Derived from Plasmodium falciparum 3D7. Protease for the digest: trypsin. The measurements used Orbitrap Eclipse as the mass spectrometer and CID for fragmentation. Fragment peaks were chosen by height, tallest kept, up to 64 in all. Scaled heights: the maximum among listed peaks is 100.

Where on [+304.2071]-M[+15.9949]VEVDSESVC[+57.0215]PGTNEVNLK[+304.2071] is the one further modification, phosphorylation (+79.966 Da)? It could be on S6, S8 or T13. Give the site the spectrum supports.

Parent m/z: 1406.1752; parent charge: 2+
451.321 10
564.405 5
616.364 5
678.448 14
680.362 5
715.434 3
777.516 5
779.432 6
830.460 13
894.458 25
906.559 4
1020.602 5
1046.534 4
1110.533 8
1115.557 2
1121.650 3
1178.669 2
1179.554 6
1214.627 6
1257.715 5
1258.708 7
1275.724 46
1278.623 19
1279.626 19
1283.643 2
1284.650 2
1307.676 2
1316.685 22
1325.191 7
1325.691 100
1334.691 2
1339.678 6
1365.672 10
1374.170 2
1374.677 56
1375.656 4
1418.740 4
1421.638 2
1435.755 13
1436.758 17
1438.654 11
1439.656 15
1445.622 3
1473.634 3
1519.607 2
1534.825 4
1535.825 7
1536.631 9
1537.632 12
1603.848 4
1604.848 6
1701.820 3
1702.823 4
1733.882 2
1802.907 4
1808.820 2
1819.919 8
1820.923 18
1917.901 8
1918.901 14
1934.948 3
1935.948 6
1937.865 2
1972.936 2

The modification lies on S8, hence [+304.2071]-M[+15.9949]VEVDSES[+79.9663]VC[+57.0215]PGTNEVNLK[+304.2071]. Agreement with b7 at 1110.533 and y12 at 1701.820 is found for S8 but not for S6. Ion(s) y9 at 1275.724, y10 at 1435.755 and b10 at 1536.631: match for S8, no match for T13.

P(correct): 99%
Assignments: [(451.321, "y1"), (564.405, "y2"), (678.448, "y3"), (777.516, "y4"), (906.559, "y5"), (1020.602, "y6"), (1121.650, "y7"), (1178.669, "y8"), (1275.724, "y9"), (1435.755, "y10"), (1534.825, "y11"), (1701.820, "y12"), (1917.901, "y14"), (680.362, "b3"), (779.432, "b4"), (894.458, "b5"), (1110.533, "b7"), (1536.631, "b10"), (1257.715, "y9-18"), (1258.708, "y9-17"), (1418.740, "y10-17"), (1603.848, "y12-98"), (1819.919, "y14-98"), (1934.948, "y15-98"), (616.364, "b3-64"), (715.434, "b4-64"), (830.460, "b5-64"), (1046.534, "b7-64"), (1179.554, "b8-98"), (1278.623, "b9-98"), (1438.654, "b10-98"), (1374.170, "p-64^2"), (1279.626, "b9-98 isotope"), (1436.758, "y10 isotope"), (1439.656, "b10-98 isotope"), (1535.825, "y11 isotope"), (1537.632, "b10 isotope"), (1604.848, "y12-98 isotope"), (1702.823, "y12 isotope"), (1820.923, "y14-98 isotope"), (1918.901, "y14 isotope")]